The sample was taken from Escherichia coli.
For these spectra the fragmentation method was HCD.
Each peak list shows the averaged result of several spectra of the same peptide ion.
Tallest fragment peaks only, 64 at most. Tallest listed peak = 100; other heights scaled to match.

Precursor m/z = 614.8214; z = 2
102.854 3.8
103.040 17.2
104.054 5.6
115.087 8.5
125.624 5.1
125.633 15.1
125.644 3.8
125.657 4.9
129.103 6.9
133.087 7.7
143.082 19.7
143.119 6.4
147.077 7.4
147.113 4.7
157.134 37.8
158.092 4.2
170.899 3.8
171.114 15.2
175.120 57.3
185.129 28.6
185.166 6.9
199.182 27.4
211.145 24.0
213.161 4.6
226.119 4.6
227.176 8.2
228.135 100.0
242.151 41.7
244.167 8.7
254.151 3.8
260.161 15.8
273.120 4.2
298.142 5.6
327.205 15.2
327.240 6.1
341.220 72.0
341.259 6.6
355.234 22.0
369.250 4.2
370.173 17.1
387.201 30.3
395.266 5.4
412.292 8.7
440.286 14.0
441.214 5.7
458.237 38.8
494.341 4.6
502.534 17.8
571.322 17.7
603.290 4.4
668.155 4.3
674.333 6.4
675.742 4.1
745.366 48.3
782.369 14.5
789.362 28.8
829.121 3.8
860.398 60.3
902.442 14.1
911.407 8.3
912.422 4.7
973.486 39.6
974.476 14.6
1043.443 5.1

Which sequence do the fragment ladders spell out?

Converting the precursor at m/z 614.8214 (2+) to neutral mass gives 1227.628 Da.

Take water plus a proton (19.018) as the start and read the y series from the C-terminus:
y1 175.120: +156.102 = R
y3 387.201: +212.081 = a gap that may be D + P (this step gives no order)
y4 458.237: +71.036 = A
y5 571.322: +113.085 = L/I
y6 674.333: +103.011 = C
y7 789.362: +115.029 = D
y8 902.442: +113.080 = L/I
From the final y ion to the full peptide (MH+): 326.19 = a gap that this step does not resolve

b series, reading in from the N-terminus, initial value a proton (1.007):
b(n) 143.082: +142.075 = a mass that would fit A + A
b(n) 327.205: +184.123 = a gap that may be A + L/I (this step gives no order)
b(n) 440.286: +113.081 = L/I

The steps fix [gap 142.075][gap 184.123]LDCLA[gap 212.081]R, where a mass stands for residues that they leave open. L stands for leucine or isoleucine, which have the same mass.

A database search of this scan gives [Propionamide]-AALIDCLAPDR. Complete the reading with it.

[Propionamide]-A weighs 142.074, for the gap of 142.075.
AL weighs 184.121, for the gap of 184.123.
PD weighs 212.080, for the gap of 212.081.
Its calculated mass is 1227.628 Da, and the precursor gives 1227.628.

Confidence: very high, 98%
Marked peaks:
  175.120 y1
  387.201 y3
  458.237 y4
  571.322 y5
  674.333 y6
  789.362 y7
  902.442 y8
  143.082 b1
  327.205 b3
  440.286 b4
  158.092 y1-NH3
  273.120 y2-NH3
  370.173 y3-NH3
  441.214 y4-NH3
  115.087 a1
  412.292 a4